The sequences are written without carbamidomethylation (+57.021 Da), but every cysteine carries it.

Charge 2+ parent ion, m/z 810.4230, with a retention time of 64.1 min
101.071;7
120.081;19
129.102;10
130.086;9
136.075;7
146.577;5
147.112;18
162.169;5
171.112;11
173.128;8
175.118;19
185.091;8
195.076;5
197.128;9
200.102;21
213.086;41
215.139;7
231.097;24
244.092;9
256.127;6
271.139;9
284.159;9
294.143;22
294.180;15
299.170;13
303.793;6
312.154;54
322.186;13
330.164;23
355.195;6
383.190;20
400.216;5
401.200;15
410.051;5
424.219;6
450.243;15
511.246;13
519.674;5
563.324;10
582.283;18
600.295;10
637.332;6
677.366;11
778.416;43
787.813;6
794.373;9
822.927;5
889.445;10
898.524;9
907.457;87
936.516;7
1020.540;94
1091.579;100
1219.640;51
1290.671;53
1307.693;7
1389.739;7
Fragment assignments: y9 at 1091.579 | y8 at 1020.540 | y7 at 907.457 | b3-H2O at 312.154 | y11 at 1290.671 | y10 at 1219.640 | y6 at 778.416 | b2-H2O at 213.086 | b2 at 231.097 | b3 at 330.164 | AQ internal at 200.102 | b4-H2O at 383.190 | F immonium at 120.081 | y1 at 175.118 | b6-H2O at 582.283 | y3 at 450.243 | b4 at 401.200 | VAQ internal at 299.170 | b5-H2O at 511.246 | y2 at 322.186 | VA internal at 171.112 | y5 at 677.366 | y4 at 563.324 | y7-H2O at 889.445 | b6 at 600.295 | AQA internal at 271.139 | Q immonium at 101.071 | y12 at 1389.739 | y11-NH3++ at 637.332 | TVAQ internal at 400.216
Candidate peptides:
1. ETVAQAIETNIQFR, probability 99%
Modifications: none
Formula: C70H114N20O24
Backbone bonds with an ion: 12 of 13
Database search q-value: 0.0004
Observed mass: 1618.831 Da

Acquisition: Sample origin: Actinia fragacea. Experimental condition: extract: SDT buffer protein extract, trypsin digest. The proteins underwent trypsin digestion. Source instrument: Q Exactive HF.